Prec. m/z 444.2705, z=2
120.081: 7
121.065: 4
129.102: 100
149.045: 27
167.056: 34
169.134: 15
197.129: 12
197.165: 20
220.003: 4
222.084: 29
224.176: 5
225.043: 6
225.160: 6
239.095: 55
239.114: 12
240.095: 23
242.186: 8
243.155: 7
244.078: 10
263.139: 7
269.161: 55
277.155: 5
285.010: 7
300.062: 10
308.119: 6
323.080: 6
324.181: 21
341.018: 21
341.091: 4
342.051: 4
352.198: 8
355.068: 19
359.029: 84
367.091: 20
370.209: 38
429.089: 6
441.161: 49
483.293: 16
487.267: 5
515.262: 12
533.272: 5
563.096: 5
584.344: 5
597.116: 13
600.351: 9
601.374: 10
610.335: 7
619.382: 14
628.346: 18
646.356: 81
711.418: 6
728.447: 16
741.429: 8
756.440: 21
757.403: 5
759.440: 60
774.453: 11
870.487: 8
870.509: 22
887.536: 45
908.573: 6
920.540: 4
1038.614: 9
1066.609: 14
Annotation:
  646.36 y5
  759.44 y6
  269.16 y2
  887.54 precursor
  370.21 y3
  756.44 b6
  628.35 y5-H2O
  483.29 y4
  728.45 a6
  619.38 b5
  515.26 int YLTH
  601.37 b5-H2O
  242.19 b2
  352.20 y3-H2O
  741.43 y6-H2O
  225.16 b2-NH3
  224.18 b2-H2O
Likeliest peptide: KLYLTHI - 99%
Molecular formula: C43H70N10O10
Calculated mass: 886.5276 Da
Cleavages seen: 6 of 6
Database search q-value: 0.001
Organism: Escherichia coli
Precursor neutral mass: 886.526 Da
Stretches of unproven order: none

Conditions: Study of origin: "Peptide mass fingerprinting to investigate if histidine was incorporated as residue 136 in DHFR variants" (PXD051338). The material is from Escherichia coli. Sample details: material: SDS-PAGE gel band of in vitro translated DHFR (PURE system); extract: in-gel Asp-N digest. Protease for the digest: Asp-N. Measured on Orbitrap Exploris 480.